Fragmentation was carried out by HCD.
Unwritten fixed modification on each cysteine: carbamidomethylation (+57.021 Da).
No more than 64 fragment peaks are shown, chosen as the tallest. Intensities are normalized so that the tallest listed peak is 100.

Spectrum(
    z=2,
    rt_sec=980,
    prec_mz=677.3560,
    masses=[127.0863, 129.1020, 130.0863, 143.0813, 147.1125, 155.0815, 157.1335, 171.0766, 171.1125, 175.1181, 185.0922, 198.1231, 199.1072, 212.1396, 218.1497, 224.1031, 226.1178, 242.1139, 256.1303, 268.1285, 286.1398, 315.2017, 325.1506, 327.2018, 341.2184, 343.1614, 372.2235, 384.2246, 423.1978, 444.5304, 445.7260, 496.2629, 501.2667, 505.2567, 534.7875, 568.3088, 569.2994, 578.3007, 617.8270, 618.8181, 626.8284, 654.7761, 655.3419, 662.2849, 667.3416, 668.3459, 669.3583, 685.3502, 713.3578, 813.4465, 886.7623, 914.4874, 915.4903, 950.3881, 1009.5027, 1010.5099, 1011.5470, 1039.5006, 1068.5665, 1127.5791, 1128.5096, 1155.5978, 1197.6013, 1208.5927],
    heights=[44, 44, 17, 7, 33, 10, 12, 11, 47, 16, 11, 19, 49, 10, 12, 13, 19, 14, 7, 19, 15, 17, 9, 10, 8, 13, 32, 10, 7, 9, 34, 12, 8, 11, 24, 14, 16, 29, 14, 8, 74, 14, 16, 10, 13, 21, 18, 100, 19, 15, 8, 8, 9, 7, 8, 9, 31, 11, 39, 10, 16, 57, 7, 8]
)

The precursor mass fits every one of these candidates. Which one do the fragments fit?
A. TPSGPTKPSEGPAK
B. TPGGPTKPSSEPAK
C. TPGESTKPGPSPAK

Result: A, TPSGPTKPSEGPAK.

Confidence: secure, 99%
Ions assigned: 127.0863 [internal GP-CO], 129.1020 [y(1)-H2O], 130.0863 [y(1)-NH3], 147.1125 [y(1)], 155.0815 [internal GP], 171.1125 [a(2)], 185.0922 [internal PS], 199.1072 [b(2)], 218.1497 [y(2)], 224.1031 [internal PSG-H2O], 226.1178 [internal GPA], 242.1139 [internal PSG], 256.1303 [internal GPT], 268.1285 [b(3)-H2O], 286.1398 [b(3)], 315.2017 [y(3)], 325.1506 [b(4)-H2O], 327.2018 [internal PTK], 343.1614 [b(4)], 372.2235 [y(4)], 384.2246 [internal GPTK], 501.2667 [y(5)], 534.7875 [y(11) 2+], 568.3088 [internal PSGPTK], 569.2994 [y(12)-H2O 2+], 578.3007 [y(12) 2+], 617.8270 [y(13)-H2O 2+], 626.8284 [y(13) 2+], 667.3416 [y(7)-H2O], 668.3459 [parent-H2O 2+], 669.3583 [b(7)], 685.3502 [y(7)], 813.4465 [y(8)], 914.4874 [y(9)], 915.4903 [y(9) 13C], 1011.5470 [y(10)], 1039.5006 [b(11)], 1068.5665 [y(11)], 1155.5978 [y(12)]